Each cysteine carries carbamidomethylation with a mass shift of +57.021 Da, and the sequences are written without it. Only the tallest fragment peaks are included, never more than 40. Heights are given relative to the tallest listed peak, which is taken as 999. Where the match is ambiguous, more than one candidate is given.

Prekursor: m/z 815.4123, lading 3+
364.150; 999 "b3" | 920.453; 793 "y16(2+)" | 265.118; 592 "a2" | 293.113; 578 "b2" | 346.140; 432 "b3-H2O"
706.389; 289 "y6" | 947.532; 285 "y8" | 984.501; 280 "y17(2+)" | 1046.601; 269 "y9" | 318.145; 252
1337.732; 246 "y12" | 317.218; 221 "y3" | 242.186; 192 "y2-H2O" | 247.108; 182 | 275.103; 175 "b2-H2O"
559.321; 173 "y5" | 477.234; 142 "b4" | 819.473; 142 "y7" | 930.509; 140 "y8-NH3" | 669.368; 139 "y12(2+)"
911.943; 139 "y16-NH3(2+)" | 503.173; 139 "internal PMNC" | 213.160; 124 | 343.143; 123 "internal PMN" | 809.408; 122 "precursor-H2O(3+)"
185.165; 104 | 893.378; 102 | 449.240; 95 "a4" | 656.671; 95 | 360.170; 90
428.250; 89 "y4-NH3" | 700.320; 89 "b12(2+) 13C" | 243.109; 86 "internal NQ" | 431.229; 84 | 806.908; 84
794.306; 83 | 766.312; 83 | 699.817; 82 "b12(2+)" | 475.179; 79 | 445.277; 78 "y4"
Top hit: EYAIKPMNCPGHVQIFNQGLK
Confidence in the match: 99%
Mods: only the fixed ones | Calculated monoisotopic mass: 2443.2141 Da | Share of listed intensity explained: 84% | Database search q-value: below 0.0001 | Protein match: Threonine--tRNA ligase (thrS, B6EN34) | Residues: 326-346 | Protein's organism: Aliivibrio salmonicida | Stretches of unproven order: E1-Y2, P6-C9, P10-H12, G19-K21

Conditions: Taxon: Aliivibrio salmonicida LFI1238. Conditions of this sample: strain: LFI1238; medium: minimal medium with 1% beta-chitin as sole carbon source; time: mid-exponential phase. Enzymatic digestion was performed using trypsin. The instrument was Q Exactive, and the fragmentation method was HCD.